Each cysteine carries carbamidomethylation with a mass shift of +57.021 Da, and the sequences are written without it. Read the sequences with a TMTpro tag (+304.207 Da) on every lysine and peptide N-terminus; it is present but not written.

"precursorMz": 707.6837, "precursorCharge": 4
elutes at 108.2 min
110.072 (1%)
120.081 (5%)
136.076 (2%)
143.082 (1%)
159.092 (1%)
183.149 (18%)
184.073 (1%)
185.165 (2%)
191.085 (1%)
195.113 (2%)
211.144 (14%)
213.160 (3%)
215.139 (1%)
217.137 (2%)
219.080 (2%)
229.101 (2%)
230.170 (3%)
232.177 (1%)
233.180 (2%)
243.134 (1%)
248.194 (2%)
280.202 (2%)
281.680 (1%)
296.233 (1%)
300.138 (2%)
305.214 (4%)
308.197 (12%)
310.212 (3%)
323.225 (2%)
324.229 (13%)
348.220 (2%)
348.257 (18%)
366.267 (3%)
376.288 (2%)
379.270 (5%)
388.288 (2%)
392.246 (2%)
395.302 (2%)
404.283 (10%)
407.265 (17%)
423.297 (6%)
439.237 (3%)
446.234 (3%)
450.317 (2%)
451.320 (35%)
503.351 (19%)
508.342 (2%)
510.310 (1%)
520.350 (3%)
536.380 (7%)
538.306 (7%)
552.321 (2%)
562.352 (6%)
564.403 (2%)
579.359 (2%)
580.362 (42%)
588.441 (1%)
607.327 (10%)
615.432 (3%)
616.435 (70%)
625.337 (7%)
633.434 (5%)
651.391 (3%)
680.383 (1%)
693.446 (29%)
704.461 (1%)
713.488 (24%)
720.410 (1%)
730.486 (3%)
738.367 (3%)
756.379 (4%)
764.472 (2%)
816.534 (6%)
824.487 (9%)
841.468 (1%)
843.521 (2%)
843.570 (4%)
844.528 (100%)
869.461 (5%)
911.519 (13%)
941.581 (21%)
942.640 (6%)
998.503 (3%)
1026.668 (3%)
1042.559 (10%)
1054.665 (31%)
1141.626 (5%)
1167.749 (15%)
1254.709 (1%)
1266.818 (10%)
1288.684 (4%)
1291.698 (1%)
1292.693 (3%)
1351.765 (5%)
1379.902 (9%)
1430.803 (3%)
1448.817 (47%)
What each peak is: 451.320 y1, 580.362 y2, 693.446 y3, 824.487 y4, 911.519 y5, 1042.559 y6, 1141.626 y7, 1254.709 y8, 1351.765 y9, 1448.817 y10, 404.283 b1, 503.351 b2, 616.435 b3, 713.488 b4, 844.528 b5, 941.581 b6, 1054.665 b7, 1167.749 b8, 1266.818 b9, 1379.902 b10, 562.352 y2-H2O, 281.680 y2-H2O²⁺, 1430.803 y10-H2O, 376.288 a1, 588.441 a3, 816.534 a5, 1026.668 a7, 183.149 internal-LP-CO, 185.165 internal-VL-CO, 191.085 internal-MS-CO, 195.113 internal-PP, 211.144 internal-LP, 213.160 internal-VL, 215.139 internal-LE-CO, 219.080 internal-MS, 229.101 internal-PM, 243.134 internal-LE, 308.197 internal-LPP, 310.212 internal-VLP, 324.229 internal-PIL, 407.265 internal-VLPP, 423.297 internal-PILV, 439.237 internal-LPMP, 536.380 internal-PILVL, 538.306 internal-PPIVM, 552.321 internal-PMPIL, 625.337 internal-PPIVMS, 633.434 internal-PILVLP, 651.391 internal-PMPILV, 305.214 intact tag
Top candidate: VVLPMPILVLPPIVMSMLEK - very strong
PTMs: only the fixed ones
Formula: C121[13C]14H233N23[15N]4O30S3
Theoretical neutral mass: 2826.7050 Da
Error: +0.2 ppm
Matched intensity: 83%
Backbone bonds with an ion: 19 of 19
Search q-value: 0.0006
Organism: Rattus norvegicus
Neutral mass: 2826.706 Da
Residues whose order the peaks leave open: none

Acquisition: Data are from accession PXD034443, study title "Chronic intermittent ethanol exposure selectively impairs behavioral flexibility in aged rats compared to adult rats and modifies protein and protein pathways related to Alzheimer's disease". The biological source of the sample is Rattus norvegicus. Digestion of the proteins employed trypsin. Spectra were acquired on Q Exactive HF.